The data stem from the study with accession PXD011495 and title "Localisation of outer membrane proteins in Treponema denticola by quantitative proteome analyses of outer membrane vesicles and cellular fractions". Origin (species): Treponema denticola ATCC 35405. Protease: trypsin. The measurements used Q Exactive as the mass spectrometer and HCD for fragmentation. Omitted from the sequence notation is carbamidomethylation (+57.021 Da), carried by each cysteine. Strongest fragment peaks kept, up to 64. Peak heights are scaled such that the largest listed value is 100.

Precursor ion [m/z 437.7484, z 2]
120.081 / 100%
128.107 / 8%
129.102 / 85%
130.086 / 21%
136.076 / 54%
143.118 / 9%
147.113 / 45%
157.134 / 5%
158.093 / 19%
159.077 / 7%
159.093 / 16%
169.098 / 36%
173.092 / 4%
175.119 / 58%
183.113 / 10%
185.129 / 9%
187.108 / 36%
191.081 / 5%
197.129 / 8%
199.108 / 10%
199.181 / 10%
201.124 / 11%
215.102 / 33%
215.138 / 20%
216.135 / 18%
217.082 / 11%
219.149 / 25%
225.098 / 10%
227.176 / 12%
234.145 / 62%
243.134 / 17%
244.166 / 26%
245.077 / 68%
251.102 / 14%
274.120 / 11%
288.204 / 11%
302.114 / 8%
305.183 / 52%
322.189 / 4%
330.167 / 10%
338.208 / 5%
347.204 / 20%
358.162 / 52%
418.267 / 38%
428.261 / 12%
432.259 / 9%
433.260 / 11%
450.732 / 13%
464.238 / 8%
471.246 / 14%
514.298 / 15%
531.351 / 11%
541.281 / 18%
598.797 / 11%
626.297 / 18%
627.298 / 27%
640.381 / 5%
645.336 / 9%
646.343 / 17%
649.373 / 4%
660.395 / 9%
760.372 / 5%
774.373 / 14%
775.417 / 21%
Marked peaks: y_1-H2O (129.102), y_1-NH3 (130.086), y_1 (147.113), a_2 (187.108), y_4-NH3++ (201.124), b_2 (215.102), y_2-H2O (216.135), y_2 (234.145), y_3 (305.183), y_6-NH3++ (322.189), int. DEI (358.162), y_4 (418.267), int. DEIL (471.246), y_5 (531.351), y_6 (660.395), y_7 (775.417)
Rank 1: VDEILASK
Assignment confidence: 99%
Calculated mass: 873.4807 Da
Intensity explained: 38%
Bond coverage: 7 of 7
Protein match: Uncharacterized protein (TDE_1328, Q73N28)
Residues: 25-32
Protein's organism: Treponema denticola
Precursor neutral mass: 873.482 Da
Residues whose order the peaks leave open: none